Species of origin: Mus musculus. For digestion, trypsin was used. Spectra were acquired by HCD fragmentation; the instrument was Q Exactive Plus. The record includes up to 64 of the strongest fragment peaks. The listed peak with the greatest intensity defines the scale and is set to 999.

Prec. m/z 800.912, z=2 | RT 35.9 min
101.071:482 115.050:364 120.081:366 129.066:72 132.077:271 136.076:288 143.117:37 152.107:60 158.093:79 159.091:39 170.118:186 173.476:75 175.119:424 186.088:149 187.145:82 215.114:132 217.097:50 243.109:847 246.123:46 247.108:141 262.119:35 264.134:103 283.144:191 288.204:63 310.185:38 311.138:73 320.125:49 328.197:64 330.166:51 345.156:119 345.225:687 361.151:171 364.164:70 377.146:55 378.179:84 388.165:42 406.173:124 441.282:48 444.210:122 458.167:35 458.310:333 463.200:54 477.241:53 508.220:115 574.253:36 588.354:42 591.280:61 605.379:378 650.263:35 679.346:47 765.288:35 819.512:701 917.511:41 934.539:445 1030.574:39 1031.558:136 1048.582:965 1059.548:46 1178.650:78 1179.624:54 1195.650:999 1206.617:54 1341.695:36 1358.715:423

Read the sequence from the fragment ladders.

The precursor is at m/z 800.912, its charge is 2+, and its neutral mass is 1599.809 Da.

y ions, from the C-terminus, starting at water plus a proton (19.018):
y1 175.119: +156.101 = R
y2 288.204: +113.085 = L/I
y3 345.225: +57.021 = G
y4 458.310: +113.085 = L/I
y5 605.379: +147.069 = F
y(n) 819.512: +214.133 = a gap consistent with L/I + T
y(n) 934.539: +115.027 = D
y(n) 1048.582: +114.043 = N
y(n) 1195.650: +147.068 = F
y(n) 1358.715: +163.065 = Y
From the last y ion up to MH+: 242.10 = a gap consistent with N + Q

b-ion ladder, read starting at the N-terminus, from a single proton (1.007):
b(n) 115.050: +114.043 = possibly N, or G + G
b(n) 243.109: +128.059 = Q
b(n) 406.173: +163.064 = Y

The steps fix [114.043]QYFND[214.133]FLGLR, where a mass stands for residues that they leave open. Mass does not tell L from I, so L stands for either.

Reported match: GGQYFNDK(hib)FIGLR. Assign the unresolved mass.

- GG: calculated 114.043, observed 114.043
- K(hib): calculated 214.132, observed 214.133
Calculated mass 1599.805 Da; observed 1599.809 Da.

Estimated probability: 90%
Fragment annotation:
y9: 1195.650
y8: 1048.582
b3: 243.109
y6: 819.512
y3: 345.225
immonium Q: 101.071
y7: 934.539
y1: 175.119
y10: 1358.715
y5: 605.379
immonium F: 120.081
b2: 115.050
y4: 458.310
immonium Y: 136.076
int YF-CO: 283.144
int GQ: 186.088
y8-NH3: 1031.558
a3: 215.114
b4: 406.173
int NDK(hib): 444.210
a4: 378.179
y1-NH3: 158.093
int YF: 311.138
y3-NH3: 328.197
y2: 288.204
int FNDK(hib): 591.280
int FND: 377.146
int DK(hib): 330.166
y4-NH3: 441.282
y5-NH3: 588.354
b4-H2O: 388.165
y7-NH3: 917.511
y8-H2O: 1030.574
y10-NH3: 1341.695
b7-NH3: 765.288
int FN: 262.119
b6-NH3: 650.263